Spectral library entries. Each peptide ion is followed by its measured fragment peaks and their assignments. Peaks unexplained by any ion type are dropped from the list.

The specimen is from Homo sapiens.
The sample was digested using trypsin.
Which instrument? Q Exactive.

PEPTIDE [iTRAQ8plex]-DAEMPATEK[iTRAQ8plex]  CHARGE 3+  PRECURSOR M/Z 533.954
102.055(99) = imm(E)
104.053(259) = imm(M)
305.208(88) = intact tag
367.721(33) = y4-18(2+)
392.243(44) = a1
416.247(65) = y5-18(2+)
420.236(484) = b1
425.250(33) = y5(2+)
451.315(372) = y1
463.279(49) = a2
491.274(313) = b2
562.348(51) = y2-18
580.358(140) = y2
592.321(209) = a3
620.316(999) = b3
681.407(177) = y3
723.360(85) = a4
734.428(31) = y4-18
751.356(367) = b4
752.438(90) = y4
831.480(17) = y5-18
849.493(59) = y5
Confidence: 99%

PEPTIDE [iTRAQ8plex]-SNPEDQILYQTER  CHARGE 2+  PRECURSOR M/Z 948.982
101.071(94) = imm(Q)
112.087(44) = imm(R-17)
136.076(262) = imm(Y)
158.092(154) = y1-17
175.119(838) = y1
304.162(88) = y2
342.130(126) = PED internal
364.246(86) = a1
388.183(95) = y3-17
392.241(501) = b1
405.209(172) = y3
470.188(180) = PEDQ internal
478.290(162) = a2
488.272(206) = b2-18
489.260(180) = b2-17
506.284(999) = b2
516.246(72) = y4-17
533.267(196) = y4
583.274(85) = PEDQI internal
696.335(367) = y5
732.389(107) = b4
809.414(271) = y6
847.404(267) = b5
904.475(43) = y7-18
922.499(132) = y7
940.469(131) = precursor-17(2+)
975.460(229) = b6
1032.534(63) = y8-18
1033.534(102) = y8-17
1050.559(699) = y8
1088.554(158) = b7
1165.583(179) = y9
1201.627(92) = b8
1391.681(603) = y11
1505.728(188) = y12
Confidence: 99%

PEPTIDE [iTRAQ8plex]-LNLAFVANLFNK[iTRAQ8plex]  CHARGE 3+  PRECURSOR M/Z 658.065
305.209(303) = intact tag
390.297(61) = a1
418.294(499) = b1
451.315(999) = y1
532.333(338) = b2
565.356(366) = y2
617.426(65) = a3
645.419(331) = b3
652.391(59) = precursor-17(3+)
688.464(62) = a4
712.426(306) = y3
716.458(837) = b4
863.528(601) = b5
962.596(127) = b6
1010.580(76) = y6
1147.665(66) = b8
Confidence: 99%

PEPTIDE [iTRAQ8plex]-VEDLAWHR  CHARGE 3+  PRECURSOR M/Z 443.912
102.055(49) = imm(E)
110.072(999) = imm(H)
112.087(15) = imm(R-17)
158.091(27) = y1-17
159.092(59) = imm(W)
175.119(155) = y1
241.118(16) = y3-17(2+)
295.151(35) = y2-17
312.178(60) = y2
376.283(73) = a1
404.278(610) = b1
481.233(12) = y3-17
498.257(78) = y3
533.326(29) = b2
569.294(108) = y4
648.346(139) = b3
682.378(43) = y5
761.432(11) = b4
797.399(14) = y6
Confidence: 99%